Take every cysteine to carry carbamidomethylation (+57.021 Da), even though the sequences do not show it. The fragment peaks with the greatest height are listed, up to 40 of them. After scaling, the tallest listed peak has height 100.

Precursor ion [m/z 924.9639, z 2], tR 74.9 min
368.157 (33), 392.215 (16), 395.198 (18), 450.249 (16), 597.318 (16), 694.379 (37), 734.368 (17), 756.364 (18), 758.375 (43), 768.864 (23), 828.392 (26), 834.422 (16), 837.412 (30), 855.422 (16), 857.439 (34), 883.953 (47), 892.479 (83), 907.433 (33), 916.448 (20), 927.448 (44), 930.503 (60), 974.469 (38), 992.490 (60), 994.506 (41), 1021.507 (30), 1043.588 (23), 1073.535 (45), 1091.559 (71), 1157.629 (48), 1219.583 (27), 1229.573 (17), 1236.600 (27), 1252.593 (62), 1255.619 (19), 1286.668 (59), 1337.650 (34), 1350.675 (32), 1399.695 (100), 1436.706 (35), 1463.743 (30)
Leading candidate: EQQLENLHVYTVTM[Oxidation]K (confidence 90%)
Modified residues: oxidation on M14; Chemical formula: C80H129N21O27S; Calculated monoisotopic mass: 1847.9087 Da; Matched intensity: 58%; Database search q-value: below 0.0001; Taxon: Toxoplasma gondii; Order taken from the database: E1-Q3, E5-L7, Y10-V12, T13-K15
Peak labels:
368.157	b3-H2O
395.198	y3
694.379	y6-CH4SO
758.375	y6
837.412	b7-H2O
855.422	b7
857.439	y7
916.448	prec-NH3(2+)
930.503	y8-CH4SO
974.469	b8-H2O
992.490	b8
994.506	y8
1043.588	y9-CH4SO
1073.535	b9-H2O
1091.559	b9
1157.629	y10-CH4SO
1236.600	b10-H2O
1286.668	y11-CH4SO
1337.650	b11-H2O
1350.675	y11
1436.706	b12-H2O
1463.743	y12

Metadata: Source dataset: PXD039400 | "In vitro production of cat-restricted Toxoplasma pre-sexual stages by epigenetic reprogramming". Organisms in this study: Homo sapiens and Toxoplasma gondii RH. Recorded for this sample: strain: RH AP2XII-1 mAID / AP2XI-2 mAID; material: infected human foreskin fibroblast cells; genotype: AP2XII-1 and AP2XI-2 conditional double knockdown (auxin-inducible degron); treatment: indole-3-acetic acid (AP2 depletion); time: 48 h; medium: DMEM with 10% fetal bovine serum. Protease for the digest: trypsin. These spectra were measured on Q Exactive HF.